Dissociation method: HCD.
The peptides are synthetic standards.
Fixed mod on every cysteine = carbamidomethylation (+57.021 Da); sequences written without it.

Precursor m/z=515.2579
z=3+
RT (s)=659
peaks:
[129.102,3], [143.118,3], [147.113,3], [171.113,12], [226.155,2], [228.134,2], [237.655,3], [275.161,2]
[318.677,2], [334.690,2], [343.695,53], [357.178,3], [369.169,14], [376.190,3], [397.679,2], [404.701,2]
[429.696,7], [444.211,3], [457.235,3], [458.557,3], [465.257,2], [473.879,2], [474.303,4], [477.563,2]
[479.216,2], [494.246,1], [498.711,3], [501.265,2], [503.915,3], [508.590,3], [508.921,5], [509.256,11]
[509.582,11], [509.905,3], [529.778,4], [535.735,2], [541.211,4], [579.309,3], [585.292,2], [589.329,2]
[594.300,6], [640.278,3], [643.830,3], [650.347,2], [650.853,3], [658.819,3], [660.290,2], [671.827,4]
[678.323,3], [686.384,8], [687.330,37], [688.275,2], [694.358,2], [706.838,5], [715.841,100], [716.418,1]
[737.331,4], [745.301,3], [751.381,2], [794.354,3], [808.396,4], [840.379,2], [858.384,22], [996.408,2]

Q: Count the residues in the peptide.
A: Peptide length = 14 residues.

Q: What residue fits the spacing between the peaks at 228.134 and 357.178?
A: The residue mass of glutamate (E) is 129.043, which matches the gap of 129.044.

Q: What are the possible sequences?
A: LGGEEEKDPDAQKK - very strong

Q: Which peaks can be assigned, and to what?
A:
| m/z | ion |
|---|---|
| 147.113 | y1 |
| 474.303 | y4 |
| 237.655 | y4²⁺ |
| 589.329 | y5 |
| 686.384 | y6 |
| 343.695 | y6²⁺ |
| 465.257 | y8²⁺ |
| 529.778 | y9²⁺ |
| 594.300 | y10²⁺ |
| 658.819 | y11²⁺ |
| 687.330 | y12²⁺ |
| 458.557 | y12³⁺ |
| 715.841 | y13²⁺ |
| 477.563 | y13³⁺ |
| 171.113 | b2 |
| 228.134 | b3 |
| 357.178 | b4 |
| 858.384 | b8 |
| 429.696 | b8²⁺ |
| 535.735 | b10²⁺ |
| 129.102 | y1-H2O |
| 334.690 | y6-H2O²⁺ |
| 585.292 | y10-H2O²⁺ |
| 678.323 | y12-H2O²⁺ |
| 706.838 | y13-H2O²⁺ |
| 840.379 | b8-H2O |
| 143.118 | a2 |
| 509.256 | parent-H2O³⁺ |
| 509.582 | parent-NH3³⁺ |